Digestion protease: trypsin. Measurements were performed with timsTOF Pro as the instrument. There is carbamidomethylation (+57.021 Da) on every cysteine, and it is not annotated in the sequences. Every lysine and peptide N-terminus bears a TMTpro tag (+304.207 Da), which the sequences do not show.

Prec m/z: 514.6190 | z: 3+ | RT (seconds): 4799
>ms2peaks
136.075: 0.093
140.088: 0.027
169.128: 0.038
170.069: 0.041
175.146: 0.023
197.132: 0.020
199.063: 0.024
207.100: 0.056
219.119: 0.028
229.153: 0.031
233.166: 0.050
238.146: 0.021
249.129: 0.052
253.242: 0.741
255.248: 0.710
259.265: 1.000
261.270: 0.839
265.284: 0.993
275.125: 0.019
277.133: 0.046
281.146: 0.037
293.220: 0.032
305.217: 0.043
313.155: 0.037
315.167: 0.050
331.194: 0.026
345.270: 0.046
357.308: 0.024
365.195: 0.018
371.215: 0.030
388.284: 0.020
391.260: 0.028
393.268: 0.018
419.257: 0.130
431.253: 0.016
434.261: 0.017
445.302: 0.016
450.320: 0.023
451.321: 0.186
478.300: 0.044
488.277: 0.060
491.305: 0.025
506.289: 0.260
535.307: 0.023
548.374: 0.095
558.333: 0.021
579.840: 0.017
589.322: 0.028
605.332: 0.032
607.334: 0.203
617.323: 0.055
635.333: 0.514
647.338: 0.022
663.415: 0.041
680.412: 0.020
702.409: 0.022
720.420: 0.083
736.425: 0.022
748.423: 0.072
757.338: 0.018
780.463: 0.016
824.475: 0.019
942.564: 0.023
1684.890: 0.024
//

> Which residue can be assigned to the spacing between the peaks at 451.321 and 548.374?
It works out to 97.053, which fits proline (P) (residue mass 97.053).

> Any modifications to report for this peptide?
None to report.

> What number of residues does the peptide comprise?
Length: 8 residues.

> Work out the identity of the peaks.
y1 +K = 451.321, y2 +P = 548.374, b1 +N = 419.257, b2 +S = 506.289, b3 +E = 635.333, b4 +L = 748.423, b2-H2O = 488.277, b3-H2O = 617.323, a1 = 391.260, a2 = 478.300, a3 = 607.334, a4 = 720.420, intact tag = 305.217

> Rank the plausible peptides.
1. NSELMDPK, probability 99%

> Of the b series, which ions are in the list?
b1, b2, b3 and b4.

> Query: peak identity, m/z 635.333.
Ion b3 is the peak at m/z 635.333: the first 3 residues (NSE), charge 1+.

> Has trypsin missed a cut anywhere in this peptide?
None.

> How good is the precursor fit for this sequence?
Computed m/z 514.6212, giving -4.2 ppm error.